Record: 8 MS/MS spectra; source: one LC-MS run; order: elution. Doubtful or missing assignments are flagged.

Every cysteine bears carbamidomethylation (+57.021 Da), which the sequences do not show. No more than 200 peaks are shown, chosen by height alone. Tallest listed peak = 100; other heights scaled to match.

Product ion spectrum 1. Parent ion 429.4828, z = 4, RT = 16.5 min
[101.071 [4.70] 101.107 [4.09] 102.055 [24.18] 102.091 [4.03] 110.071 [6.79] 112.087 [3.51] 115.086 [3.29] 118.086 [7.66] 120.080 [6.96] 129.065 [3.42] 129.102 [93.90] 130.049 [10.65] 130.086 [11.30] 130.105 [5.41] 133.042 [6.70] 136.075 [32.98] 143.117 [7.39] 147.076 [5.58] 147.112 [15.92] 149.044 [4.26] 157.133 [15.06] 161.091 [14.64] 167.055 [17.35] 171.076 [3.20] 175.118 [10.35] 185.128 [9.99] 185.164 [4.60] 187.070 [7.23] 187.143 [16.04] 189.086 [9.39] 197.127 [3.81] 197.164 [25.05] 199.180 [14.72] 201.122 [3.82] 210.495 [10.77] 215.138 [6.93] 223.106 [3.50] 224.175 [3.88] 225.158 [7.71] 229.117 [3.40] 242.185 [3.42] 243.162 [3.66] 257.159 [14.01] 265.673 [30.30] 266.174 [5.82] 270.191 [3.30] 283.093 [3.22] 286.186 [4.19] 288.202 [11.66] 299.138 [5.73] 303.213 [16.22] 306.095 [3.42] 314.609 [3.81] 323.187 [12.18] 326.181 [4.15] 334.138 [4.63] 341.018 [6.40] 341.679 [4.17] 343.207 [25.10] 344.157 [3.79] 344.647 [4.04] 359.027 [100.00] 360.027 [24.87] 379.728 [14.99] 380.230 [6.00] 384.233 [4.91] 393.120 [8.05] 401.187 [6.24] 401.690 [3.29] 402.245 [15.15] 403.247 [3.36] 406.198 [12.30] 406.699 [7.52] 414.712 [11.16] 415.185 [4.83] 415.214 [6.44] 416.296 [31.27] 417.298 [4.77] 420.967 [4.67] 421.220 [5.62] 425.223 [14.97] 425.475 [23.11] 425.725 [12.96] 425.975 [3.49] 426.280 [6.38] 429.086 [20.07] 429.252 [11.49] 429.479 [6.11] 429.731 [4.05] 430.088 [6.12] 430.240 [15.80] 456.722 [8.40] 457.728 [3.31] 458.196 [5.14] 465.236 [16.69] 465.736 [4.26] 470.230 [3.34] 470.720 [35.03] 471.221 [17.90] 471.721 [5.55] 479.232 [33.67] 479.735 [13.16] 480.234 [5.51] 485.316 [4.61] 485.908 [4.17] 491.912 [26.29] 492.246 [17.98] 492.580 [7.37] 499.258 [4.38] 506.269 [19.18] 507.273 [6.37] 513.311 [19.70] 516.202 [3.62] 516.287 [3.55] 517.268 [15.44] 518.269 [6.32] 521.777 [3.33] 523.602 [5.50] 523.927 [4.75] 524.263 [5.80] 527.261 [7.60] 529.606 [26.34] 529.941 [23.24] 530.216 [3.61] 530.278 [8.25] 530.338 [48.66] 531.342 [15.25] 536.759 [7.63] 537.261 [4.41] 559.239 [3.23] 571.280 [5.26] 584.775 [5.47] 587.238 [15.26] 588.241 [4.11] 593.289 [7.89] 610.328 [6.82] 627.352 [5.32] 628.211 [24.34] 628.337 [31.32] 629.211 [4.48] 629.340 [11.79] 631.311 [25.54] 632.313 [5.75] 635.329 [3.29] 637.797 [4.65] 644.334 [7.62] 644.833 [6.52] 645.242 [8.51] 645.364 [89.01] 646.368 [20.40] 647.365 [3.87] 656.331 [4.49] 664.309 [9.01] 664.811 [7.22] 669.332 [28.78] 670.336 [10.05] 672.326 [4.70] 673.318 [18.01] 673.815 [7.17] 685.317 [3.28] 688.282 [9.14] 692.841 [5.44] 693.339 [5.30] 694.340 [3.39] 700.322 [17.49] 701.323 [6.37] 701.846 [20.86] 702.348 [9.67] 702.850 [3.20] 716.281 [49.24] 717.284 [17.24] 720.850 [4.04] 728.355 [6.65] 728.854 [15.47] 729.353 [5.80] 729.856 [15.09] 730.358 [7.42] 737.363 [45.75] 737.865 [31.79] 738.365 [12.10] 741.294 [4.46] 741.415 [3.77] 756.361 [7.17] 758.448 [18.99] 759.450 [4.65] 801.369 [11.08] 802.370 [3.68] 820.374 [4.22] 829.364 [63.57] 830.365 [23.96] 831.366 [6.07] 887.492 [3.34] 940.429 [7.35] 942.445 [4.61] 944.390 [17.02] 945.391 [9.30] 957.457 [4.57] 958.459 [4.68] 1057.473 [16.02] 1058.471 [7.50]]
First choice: ANMPLLDAMLDKNIR
Certainty: 0.90
Calculated monoisotopic mass: 1713.8906 Da | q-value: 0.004 | Protein match: Alpha-aminoadipic semialdehyde synthase, mitochondrial-like (LOC116286530, A0A6P8GZJ6) | Measured neutral mass: 1713.902 Da
Assignments:
mz,ion
175.118,y1
288.202,y2
402.245,y3
530.338,y4
265.673,y4++
645.364,y5
323.187,y5++
758.448,y6
379.728,y6++
527.261,b5
957.457,b9
270.191,y2-H2O
384.233,y3-H2O
513.311,y4-NH3
257.159,y4-NH3++
627.352,y5-H2O
628.337,y5-NH3
741.415,y6-NH3
737.363,b7-H2O
940.429,b9-NH3
425.223,precursor-NH3++++
429.479,precursor++++
101.107,imm K
112.087,imm R-NH3
266.174,y4++ isotope
380.230,y6++ isotope
403.247,y3 isotope
425.475,precursor-NH3++++ isotope
425.725,precursor-NH3++++ 2nd isotope
425.975,precursor-NH3++++ 3rd isotope
429.731,precursor++++ isotope
531.342,y4 isotope
629.340,y5-NH3 isotope
646.368,y5 isotope
738.365,b7-H2O isotope
759.450,y6 isotope
958.459,b9 isotope

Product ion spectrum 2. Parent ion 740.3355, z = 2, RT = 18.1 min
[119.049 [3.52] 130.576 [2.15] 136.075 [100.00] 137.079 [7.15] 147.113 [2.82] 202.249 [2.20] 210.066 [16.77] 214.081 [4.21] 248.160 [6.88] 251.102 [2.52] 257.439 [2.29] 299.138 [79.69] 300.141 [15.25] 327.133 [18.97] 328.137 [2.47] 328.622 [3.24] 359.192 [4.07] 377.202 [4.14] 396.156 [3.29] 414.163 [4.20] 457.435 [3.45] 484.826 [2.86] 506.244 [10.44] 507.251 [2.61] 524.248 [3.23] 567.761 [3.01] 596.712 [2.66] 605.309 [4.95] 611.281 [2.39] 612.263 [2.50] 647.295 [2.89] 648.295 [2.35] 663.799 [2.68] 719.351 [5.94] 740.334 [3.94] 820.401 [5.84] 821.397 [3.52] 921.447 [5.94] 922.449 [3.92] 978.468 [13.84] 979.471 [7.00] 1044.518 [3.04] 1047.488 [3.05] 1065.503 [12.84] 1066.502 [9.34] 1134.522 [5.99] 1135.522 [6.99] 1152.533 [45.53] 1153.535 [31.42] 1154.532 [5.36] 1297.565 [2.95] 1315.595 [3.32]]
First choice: YYSSGTTNVEETK at M+1
Certainty: 0.99
Calculated monoisotopic mass: 1477.6573 Da | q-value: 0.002 | Measured neutral mass: 1478.656 Da (M+1 peak)
Assignments:
mz,ion
147.113,y1
248.160,y2
377.202,y3
506.244,y4
605.309,y5
719.351,y6
820.401,y7
921.447,y8
978.468,y9
1065.503,y10
1152.533,y11
1315.595,y12
327.133,b2
414.163,b3
359.192,y3-H2O
1047.488,y10-H2O
524.248,y10-H2O++
1134.522,y11-H2O
567.761,y11-H2O++
396.156,b3-H2O
299.138,a2
251.102,internal YS
136.075,imm Y
137.079,imm Y isotope
300.141,a2 isotope
328.137,b2 isotope
507.251,y4 isotope
821.397,y7 isotope
922.449,y8 isotope
979.471,y9 isotope
1066.502,y10 isotope
1135.522,y11-H2O isotope
1153.535,y11 isotope
1154.532,y11 2nd isotope

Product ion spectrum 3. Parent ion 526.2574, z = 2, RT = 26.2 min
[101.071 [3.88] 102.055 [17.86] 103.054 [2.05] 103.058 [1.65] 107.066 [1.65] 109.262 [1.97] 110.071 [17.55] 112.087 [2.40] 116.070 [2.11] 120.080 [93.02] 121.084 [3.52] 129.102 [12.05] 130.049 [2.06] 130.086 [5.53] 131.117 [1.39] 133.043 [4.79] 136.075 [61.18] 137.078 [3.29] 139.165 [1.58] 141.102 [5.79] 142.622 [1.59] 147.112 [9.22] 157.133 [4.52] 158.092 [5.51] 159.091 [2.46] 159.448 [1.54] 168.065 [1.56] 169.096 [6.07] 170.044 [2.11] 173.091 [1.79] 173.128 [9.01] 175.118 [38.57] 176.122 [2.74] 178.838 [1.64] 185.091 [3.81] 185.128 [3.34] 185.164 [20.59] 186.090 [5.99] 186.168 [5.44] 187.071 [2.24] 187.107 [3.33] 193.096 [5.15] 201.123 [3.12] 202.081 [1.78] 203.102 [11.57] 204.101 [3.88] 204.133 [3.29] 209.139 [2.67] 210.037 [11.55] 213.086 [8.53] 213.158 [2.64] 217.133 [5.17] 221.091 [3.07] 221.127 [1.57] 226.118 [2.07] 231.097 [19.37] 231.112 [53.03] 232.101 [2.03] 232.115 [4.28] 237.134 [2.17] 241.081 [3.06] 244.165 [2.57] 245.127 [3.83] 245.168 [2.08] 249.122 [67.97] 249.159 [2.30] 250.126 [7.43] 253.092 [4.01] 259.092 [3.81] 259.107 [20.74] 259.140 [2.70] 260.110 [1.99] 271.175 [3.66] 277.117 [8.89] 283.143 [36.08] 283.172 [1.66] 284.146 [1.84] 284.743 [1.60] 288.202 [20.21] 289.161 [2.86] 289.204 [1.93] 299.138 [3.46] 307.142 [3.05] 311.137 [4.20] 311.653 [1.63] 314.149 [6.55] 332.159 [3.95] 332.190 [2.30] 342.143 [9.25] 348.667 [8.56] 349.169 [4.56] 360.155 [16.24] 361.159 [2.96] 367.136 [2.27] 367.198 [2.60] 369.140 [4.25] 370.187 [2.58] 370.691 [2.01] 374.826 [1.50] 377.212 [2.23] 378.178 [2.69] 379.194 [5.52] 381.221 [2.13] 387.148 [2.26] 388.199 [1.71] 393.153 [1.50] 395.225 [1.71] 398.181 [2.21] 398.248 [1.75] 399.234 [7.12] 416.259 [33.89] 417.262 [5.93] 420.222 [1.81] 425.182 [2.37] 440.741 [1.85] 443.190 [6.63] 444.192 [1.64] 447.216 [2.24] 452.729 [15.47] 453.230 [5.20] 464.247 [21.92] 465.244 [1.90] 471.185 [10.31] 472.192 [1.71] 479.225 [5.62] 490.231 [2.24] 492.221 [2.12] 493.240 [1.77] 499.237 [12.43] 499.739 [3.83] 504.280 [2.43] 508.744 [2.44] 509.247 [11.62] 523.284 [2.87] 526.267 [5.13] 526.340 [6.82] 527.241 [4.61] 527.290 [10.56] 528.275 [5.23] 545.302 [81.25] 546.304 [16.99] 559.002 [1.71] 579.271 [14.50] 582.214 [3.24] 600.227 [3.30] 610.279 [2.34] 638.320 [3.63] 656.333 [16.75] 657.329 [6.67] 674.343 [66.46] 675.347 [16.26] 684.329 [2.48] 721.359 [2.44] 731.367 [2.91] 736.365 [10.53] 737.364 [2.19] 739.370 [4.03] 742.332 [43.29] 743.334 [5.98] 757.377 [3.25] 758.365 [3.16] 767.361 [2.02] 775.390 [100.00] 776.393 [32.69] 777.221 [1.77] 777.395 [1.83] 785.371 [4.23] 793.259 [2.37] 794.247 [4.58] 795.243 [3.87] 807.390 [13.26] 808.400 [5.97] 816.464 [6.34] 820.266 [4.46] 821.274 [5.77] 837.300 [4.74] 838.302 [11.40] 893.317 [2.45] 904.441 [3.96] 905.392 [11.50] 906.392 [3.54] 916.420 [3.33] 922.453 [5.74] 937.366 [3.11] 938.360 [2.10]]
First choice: not identified
Measured neutral mass: 1050.500 Da

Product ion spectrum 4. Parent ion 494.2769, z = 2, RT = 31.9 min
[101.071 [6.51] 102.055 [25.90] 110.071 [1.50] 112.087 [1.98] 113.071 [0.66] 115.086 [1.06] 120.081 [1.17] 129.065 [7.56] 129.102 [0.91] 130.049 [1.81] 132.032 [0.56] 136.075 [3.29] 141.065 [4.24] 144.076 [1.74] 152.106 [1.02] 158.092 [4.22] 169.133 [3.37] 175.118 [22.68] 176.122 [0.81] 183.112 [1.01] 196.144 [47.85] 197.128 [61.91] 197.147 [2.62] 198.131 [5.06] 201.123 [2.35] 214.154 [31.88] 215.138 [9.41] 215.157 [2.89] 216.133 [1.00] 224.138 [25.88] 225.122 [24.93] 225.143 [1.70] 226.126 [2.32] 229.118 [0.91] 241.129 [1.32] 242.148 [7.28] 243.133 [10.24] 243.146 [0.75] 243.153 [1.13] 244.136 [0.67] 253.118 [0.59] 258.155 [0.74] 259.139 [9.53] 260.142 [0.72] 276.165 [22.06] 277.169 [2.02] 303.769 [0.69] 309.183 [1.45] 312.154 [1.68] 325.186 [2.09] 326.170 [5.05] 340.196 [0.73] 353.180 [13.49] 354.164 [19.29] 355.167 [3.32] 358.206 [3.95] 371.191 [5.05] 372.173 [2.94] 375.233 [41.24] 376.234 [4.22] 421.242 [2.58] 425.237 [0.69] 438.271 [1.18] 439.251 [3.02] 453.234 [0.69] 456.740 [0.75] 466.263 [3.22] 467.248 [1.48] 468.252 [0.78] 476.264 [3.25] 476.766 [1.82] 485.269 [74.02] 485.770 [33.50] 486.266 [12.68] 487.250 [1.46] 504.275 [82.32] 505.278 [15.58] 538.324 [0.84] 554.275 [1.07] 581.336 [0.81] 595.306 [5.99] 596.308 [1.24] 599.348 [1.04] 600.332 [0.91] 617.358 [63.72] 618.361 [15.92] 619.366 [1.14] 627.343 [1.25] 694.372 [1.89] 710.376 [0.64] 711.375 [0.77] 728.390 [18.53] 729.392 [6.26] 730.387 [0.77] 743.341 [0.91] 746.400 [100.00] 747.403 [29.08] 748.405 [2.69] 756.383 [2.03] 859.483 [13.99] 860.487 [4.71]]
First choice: unknown
Measured neutral mass: 986.539 Da

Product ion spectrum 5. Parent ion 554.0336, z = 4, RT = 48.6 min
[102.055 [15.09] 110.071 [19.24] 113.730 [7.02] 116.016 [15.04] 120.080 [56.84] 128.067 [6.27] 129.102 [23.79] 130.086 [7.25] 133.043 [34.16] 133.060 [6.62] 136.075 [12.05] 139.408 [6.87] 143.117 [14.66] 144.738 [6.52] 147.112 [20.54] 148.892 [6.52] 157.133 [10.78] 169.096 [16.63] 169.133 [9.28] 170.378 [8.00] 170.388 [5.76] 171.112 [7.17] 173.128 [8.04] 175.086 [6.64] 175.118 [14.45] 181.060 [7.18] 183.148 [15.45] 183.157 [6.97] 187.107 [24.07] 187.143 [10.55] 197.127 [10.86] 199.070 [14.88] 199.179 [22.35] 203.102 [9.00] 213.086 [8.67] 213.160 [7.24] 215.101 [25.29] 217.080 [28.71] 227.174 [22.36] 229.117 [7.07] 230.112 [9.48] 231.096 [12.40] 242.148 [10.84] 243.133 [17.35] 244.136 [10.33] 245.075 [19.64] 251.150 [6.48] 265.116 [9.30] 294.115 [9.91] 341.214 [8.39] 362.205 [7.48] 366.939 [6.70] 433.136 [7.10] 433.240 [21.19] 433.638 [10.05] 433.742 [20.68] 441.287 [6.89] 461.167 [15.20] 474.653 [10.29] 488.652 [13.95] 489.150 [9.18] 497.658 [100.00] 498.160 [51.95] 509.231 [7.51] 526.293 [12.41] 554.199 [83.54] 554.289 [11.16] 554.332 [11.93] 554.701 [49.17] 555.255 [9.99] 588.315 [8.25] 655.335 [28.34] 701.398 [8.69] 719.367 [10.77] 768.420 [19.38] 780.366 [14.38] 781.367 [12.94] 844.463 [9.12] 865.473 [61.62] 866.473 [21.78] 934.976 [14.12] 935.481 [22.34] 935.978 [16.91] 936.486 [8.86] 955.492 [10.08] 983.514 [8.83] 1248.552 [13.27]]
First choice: VDESSLRPVFGCPLEEHLK at M+1
Certainty: 0.90
Calculated monoisotopic mass: 2211.0994 Da | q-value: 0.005 | Protein match: Rho GTPase-activating protein 44-like (LOC116295056, A0A6P8I170) | Measured neutral mass: 2212.105 Da (M+1 peak)
Assignments:
mz,ion
147.112,y1
526.293,y4
655.335,y5
768.420,y6
865.473,y7
433.240,y7++
934.976,y16++
215.101,b2
983.514,b9
129.102,y1-H2O
130.086,y1-NH3
187.107,a2
509.231,internal LEEH
719.367,internal PLEEHL
102.055,imm E
110.071,imm H
120.080,imm F
133.043,imm C(cam)
433.742,y7++ isotope
866.473,y7 isotope
935.481,y16++ isotope
935.978,y16++ 2nd isotope
936.486,y16++ 3rd isotope

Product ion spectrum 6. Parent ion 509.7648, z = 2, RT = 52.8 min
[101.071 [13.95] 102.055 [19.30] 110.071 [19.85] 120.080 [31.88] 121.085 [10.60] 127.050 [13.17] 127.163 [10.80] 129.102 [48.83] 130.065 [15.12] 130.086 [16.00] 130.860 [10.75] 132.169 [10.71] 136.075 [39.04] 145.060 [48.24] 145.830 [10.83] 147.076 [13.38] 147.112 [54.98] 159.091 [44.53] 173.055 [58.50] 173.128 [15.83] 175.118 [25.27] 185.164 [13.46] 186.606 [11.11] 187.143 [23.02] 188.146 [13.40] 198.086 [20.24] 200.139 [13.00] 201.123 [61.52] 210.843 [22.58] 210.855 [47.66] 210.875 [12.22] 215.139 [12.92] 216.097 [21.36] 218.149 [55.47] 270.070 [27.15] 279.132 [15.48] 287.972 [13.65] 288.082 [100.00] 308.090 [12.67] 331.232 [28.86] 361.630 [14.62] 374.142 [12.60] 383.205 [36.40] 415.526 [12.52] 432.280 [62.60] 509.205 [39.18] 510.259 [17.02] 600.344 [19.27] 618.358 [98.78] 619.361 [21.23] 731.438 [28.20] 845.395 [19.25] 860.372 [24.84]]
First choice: DGDLWTLAK
Certainty: 0.99
Calculated monoisotopic mass: 1017.5131 Da | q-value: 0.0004 | Measured neutral mass: 1017.515 Da
Assignments:
mz,ion
147.112,y1
218.149,y2
331.232,y3
432.280,y4
618.358,y5
731.438,y6
173.055,b2
288.082,b3
129.102,y1-H2O
130.086,y1-NH3
200.139,y2-H2O
201.123,y2-NH3
600.344,y5-H2O
270.070,b3-H2O
145.060,a2
187.143,internal TL-CO
215.139,internal TL
159.091,imm W
619.361,y5 isotope

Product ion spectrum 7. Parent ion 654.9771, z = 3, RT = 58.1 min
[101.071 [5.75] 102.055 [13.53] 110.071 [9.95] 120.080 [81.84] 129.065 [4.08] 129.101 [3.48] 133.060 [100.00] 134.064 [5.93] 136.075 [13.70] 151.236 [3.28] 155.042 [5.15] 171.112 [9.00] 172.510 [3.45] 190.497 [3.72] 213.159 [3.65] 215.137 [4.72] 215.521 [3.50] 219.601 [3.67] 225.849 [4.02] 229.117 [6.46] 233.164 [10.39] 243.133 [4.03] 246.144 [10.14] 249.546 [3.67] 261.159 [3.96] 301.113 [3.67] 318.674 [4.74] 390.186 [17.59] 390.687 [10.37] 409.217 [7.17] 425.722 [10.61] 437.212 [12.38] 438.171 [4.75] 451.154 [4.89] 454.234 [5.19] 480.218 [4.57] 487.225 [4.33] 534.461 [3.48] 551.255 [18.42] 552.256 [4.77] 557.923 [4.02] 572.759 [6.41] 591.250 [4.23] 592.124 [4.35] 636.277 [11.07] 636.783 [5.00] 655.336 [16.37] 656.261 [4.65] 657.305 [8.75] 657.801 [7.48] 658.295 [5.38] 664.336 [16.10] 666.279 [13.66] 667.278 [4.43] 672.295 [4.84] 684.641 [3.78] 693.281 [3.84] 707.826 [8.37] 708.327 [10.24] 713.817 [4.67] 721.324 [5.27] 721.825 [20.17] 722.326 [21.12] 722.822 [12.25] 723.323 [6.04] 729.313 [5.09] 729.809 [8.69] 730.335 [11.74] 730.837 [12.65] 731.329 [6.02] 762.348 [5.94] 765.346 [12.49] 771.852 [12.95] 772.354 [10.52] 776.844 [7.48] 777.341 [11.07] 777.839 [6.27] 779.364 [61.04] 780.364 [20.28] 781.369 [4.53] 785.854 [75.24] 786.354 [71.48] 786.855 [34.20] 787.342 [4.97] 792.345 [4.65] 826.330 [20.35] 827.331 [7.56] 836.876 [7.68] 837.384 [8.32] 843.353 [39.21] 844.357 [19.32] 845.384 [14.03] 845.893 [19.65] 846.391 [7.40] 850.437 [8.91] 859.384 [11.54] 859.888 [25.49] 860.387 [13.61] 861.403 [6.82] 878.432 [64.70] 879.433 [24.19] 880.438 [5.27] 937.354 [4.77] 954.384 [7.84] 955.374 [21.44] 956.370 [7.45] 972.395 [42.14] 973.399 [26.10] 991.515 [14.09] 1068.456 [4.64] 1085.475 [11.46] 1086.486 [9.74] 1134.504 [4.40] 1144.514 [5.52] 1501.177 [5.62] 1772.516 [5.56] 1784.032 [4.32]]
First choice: unassigned
Measured neutral mass: 1961.909 Da

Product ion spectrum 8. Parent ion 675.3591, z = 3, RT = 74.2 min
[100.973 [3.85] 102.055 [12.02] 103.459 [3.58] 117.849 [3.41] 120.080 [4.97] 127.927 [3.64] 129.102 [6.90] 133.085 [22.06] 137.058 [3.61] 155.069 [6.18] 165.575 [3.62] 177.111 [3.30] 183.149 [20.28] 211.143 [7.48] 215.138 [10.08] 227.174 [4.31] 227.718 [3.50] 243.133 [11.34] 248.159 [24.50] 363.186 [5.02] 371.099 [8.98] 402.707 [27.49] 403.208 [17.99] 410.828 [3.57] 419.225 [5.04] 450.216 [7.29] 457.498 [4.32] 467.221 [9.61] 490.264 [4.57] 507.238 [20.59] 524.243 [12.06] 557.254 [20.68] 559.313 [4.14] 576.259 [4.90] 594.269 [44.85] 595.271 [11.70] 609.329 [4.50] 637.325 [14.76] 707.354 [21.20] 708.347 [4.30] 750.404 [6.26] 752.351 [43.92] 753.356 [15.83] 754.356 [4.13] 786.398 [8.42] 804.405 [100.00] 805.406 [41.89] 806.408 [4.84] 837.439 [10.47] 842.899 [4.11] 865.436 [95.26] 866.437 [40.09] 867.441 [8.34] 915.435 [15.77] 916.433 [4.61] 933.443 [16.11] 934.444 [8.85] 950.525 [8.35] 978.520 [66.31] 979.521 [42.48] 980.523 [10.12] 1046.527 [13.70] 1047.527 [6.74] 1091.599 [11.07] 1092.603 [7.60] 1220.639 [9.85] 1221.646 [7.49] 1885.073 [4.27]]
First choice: no peptide assigned
Measured neutral mass: 2023.055 Da

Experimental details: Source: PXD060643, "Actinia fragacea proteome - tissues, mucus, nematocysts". The biological material was derived from Actinia fragacea. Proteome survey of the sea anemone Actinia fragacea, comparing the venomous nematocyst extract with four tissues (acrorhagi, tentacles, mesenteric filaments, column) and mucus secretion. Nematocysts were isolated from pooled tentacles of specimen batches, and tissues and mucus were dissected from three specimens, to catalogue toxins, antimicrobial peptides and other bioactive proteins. Protease: trypsin. Tandem mass spectra were obtained on Q Exactive HF.